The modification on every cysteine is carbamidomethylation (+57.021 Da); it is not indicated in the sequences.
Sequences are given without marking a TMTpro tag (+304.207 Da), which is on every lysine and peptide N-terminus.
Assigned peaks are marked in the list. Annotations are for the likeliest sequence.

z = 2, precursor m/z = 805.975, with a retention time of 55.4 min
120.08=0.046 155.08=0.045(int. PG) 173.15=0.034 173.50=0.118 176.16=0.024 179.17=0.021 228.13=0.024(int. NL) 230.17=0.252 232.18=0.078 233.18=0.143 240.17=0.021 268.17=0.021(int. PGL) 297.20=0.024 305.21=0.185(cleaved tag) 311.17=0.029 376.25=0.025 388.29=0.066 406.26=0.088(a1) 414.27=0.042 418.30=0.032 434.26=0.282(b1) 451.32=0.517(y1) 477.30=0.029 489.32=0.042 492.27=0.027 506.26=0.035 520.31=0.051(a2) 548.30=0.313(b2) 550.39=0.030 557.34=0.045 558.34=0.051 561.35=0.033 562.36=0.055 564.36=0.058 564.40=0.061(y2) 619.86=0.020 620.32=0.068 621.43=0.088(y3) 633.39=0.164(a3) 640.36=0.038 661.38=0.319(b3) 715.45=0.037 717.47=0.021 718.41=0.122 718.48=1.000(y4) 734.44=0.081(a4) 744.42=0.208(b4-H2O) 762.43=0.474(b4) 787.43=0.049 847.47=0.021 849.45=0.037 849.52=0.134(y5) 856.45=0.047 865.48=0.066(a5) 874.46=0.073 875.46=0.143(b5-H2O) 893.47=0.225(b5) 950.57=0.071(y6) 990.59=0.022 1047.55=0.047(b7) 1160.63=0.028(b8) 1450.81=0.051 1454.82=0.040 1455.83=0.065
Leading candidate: ENLTMPGLK
ID confidence: confident
Other candidates: none
Formula: C59[13C]14H125N13[15N]4O20S
Monoisotopic mass: 1609.9359 Da
Share of listed intensity explained: 69%
Cleavages seen: 8 of 8
Order not shown by the fragments: none

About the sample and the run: The sample derives from Rattus norvegicus. Experimental condition: material: whole brain. Enzymatic digestion was performed using trypsin. The instrument in this experiment was Orbitrap Fusion; ions were fragmented by HCD.